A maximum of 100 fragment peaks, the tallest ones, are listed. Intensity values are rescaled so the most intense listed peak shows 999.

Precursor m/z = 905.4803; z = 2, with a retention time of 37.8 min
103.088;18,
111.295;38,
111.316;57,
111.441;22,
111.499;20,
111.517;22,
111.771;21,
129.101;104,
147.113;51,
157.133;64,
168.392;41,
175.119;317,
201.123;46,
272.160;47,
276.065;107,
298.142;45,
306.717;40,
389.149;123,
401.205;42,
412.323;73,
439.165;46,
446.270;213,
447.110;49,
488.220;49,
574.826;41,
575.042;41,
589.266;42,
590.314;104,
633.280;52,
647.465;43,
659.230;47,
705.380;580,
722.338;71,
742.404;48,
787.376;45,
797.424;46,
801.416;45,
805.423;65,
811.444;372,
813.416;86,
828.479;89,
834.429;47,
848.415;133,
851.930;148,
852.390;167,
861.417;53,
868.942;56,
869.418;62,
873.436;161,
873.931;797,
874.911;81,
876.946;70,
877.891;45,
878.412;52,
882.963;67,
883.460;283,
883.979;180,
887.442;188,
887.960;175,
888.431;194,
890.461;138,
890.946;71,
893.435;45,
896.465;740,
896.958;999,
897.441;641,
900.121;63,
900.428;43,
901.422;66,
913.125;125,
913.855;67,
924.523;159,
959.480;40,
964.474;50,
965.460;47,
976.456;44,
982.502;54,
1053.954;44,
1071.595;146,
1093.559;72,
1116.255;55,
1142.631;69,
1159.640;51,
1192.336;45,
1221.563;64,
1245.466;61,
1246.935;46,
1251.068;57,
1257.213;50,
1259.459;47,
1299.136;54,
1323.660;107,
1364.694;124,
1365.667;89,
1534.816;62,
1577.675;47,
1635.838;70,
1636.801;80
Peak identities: [(175.119, "y1 +R"), (446.270, "y4 +AVT"), (828.479, "y7 +PRE"), (1159.640, "y10 +AFL"), (705.380, "y12++ +SY"), (813.416, "y14++ +SE"), (272.160, "b3 +AIS"), (401.205, "b4 +E"), (722.338, "b7 +SYA"), (869.418, "b8 +F"), (982.502, "b9 +L"), (1364.694, "b12 +PRE"), (1534.816, "b14 +AV"), (1635.838, "b15 +T"), (811.444, "y7-NH3"), (924.523, "y8-NH3"), (1071.595, "y9-NH3"), (1142.631, "y10-NH3"), (633.280, "b6-H2O"), (964.474, "b9-H2O"), (157.133, "a2"), (896.465, "precursor-H2O++"), (896.958, "precursor-NH3++"), (201.123, "IS internal")]
Proposed sequence: AISESYAFLPREAVTR
How sure: confident, 99%
PTMs: none
Chemical formula: C81H128N22O25
Precursor mass error: +2.2 ppm
Matched intensity: 41%
Order not shown by the fragments: A1-I2, S5-Y6, P10-E12, A13-V14

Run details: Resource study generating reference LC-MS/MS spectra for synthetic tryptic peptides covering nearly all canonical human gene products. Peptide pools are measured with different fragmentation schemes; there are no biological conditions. Sample conditions: run type: standard. Frag. method: HCD. Source: synthetic peptides.